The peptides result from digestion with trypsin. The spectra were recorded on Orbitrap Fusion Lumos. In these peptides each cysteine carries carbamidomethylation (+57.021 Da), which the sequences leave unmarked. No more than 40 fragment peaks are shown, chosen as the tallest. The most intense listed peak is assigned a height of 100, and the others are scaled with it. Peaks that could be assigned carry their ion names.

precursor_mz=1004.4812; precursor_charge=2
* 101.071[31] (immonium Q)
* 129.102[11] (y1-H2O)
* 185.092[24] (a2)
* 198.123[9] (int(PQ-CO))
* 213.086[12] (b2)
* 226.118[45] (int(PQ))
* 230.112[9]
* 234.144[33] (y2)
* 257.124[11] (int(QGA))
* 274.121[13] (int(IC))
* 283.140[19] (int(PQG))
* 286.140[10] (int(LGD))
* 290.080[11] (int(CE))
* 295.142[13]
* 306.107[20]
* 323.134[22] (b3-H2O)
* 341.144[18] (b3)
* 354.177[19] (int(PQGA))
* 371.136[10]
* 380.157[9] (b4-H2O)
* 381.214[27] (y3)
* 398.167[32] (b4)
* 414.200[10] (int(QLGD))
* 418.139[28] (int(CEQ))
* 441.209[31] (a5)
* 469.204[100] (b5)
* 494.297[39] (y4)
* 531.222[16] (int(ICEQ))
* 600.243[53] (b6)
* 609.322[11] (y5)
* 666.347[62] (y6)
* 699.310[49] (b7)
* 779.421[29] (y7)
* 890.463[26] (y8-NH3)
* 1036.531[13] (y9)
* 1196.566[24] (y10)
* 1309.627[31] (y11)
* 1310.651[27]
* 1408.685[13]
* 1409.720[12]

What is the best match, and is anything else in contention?
DPQGAMVICEQLGDLFSK
Confidence in the match: almost certain, 99%